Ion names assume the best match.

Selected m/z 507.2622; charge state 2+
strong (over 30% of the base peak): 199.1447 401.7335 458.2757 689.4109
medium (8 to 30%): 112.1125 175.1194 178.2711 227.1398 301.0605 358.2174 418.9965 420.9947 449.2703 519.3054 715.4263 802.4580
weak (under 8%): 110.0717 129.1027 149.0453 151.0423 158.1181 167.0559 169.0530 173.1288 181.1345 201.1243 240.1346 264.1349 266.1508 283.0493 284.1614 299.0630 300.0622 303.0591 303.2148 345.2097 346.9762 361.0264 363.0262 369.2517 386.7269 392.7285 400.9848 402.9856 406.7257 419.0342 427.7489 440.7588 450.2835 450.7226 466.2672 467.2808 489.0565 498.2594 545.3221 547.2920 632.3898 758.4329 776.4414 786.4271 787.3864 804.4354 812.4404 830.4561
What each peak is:
a2	173.1288
y1	175.1194
b2	201.1243
y2	303.2148
y6-H3PO4++	358.2174
y3	450.2835
p-H3PO4++	458.2757
b5-H3PO4	466.2672
p-H2O++	498.2594
y4-H3PO4	519.3054
y6-H3PO4	715.4263
Sequences that fit:
* SIVPS(ph)FKR (moderate, 75%)
* ISVPS(ph)FKR (very low, 20%)
Precursor neutral mass: 1012.510 Da

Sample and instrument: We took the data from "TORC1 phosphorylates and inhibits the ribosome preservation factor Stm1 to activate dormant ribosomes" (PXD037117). The study's record names Saccharomyces cerevisiae and Homo sapiens. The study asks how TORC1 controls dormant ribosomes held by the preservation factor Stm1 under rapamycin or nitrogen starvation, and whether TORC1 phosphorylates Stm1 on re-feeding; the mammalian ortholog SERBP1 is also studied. Tandem mass spectra were obtained on Orbitrap Fusion Lumos.